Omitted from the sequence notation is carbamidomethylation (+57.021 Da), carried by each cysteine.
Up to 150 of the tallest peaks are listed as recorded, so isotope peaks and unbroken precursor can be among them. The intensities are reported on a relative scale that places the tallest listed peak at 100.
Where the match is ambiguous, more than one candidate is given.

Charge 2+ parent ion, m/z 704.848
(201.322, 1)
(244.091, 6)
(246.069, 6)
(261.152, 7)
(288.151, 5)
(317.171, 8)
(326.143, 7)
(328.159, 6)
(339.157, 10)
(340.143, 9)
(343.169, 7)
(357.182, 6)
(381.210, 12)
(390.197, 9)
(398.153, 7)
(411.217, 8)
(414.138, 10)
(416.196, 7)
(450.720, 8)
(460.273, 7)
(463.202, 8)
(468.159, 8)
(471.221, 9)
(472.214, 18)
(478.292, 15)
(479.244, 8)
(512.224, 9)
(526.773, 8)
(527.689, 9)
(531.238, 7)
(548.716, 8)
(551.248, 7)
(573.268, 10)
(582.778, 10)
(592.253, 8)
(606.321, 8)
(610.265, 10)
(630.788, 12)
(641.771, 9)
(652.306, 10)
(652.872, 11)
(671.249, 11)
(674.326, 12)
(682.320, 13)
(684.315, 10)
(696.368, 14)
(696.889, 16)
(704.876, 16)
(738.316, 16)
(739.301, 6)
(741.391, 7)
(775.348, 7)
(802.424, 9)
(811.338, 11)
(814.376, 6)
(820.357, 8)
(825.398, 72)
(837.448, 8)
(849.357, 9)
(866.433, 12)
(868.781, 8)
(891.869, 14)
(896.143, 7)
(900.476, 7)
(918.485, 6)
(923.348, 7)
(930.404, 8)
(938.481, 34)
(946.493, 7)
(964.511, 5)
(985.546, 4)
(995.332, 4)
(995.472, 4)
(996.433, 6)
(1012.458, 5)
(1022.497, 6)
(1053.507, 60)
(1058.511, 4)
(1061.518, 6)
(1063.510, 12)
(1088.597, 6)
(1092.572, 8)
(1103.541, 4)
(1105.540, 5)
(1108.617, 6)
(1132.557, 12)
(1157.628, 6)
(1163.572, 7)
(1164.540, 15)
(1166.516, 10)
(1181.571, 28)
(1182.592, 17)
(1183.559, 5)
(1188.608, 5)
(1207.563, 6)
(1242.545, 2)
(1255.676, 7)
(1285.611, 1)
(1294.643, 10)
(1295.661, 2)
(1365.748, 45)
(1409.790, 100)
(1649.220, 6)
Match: NLQDLSDELFSK - 99%
Elemental formula: C61H97N15O23
Calculated monoisotopic mass: 1407.6882 Da
Explained intensity: 23%
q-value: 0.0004
Protein: Cation channel sperm-associated targeting subunit tau (C2cd6, A0A5F8MPU3)
Protein positions: 1202-1213
Measured neutral mass: 1407.681 Da
Stretches of unproven order: S6-L9, F10-K12
Marked peaks: 381.210 y(3), 471.221 b(4), 582.778 y(10)-NH3²⁺, 606.321 y(5)-NH3, 825.398 y(7), 938.481 y(8), 1053.507 y(9), 1163.572 y(10)-H2O, 1164.540 y(10)-NH3, 1181.571 y(10), 1294.643 y(11)

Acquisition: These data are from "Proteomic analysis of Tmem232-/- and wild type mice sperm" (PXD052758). The material is from Mus musculus. Recorded for this sample: material: sperm from caudal epididymis; time: 8 weeks old; multiplexed genotypes: Tmem232 knockout and wild type. Proteolytic enzyme: trypsin. Instrument: timsTOF Pro. Multiply charged fragments may be listed at their singly charged m/z, since the data were charge-deconvoluted.